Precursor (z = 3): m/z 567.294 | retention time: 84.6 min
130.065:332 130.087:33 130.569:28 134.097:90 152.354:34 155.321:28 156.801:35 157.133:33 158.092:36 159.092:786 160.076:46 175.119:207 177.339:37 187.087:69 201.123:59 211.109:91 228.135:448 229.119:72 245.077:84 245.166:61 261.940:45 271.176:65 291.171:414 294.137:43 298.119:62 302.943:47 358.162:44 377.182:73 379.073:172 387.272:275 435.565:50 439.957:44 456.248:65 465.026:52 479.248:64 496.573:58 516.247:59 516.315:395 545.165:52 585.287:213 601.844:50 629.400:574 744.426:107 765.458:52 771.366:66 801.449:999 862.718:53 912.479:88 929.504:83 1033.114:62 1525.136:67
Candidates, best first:
1. VQLDEWQGDLEVLR (confidence 99%)
Mods: none
Formula: C75H118N20O25
Backbone bonds with an ion: 10 of 13
Protein match: Coiled coil domain-containing protein (THSYN_13615, A0A2K8U8H0)
Order not fixed by the main ion series: V1-Q2, L3-D4, V12-L13
Interpreted peaks: 158.092 is y1-NH3, 159.092 is W immonium, 175.119 is y1, 201.123 is internal LD-CO, 211.109 is b2-NH3, 228.135 is b2, 229.119 is internal LD, 245.077 is internal DE, 271.176 is y2-NH3, 358.162 is internal LDE, 387.272 is y3, 456.248 is b4, 516.315 is y4, 585.287 is b5, 629.400 is y5, 744.426 is y6, 771.366 is b6, 801.449 is y7, 912.479 is y8-NH3, 929.504 is y8

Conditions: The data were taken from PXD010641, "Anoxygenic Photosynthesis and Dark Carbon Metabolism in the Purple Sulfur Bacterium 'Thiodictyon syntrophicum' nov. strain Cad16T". In terms of species, the sample is from Candidatus Thiodictyon syntrophicum str. Cad16. Sample details: strain: Cad16T; genome: GCA_002813775.1; material: cells from in situ dialysis bag culture; medium: autotrophic Pfennig's medium II; setting: Lake Cadagno chemocline, in situ. Enzymatic digestion was performed using trypsin. The peptide ions were fragmented by HCD; the mass spectrometer was Q Exactive.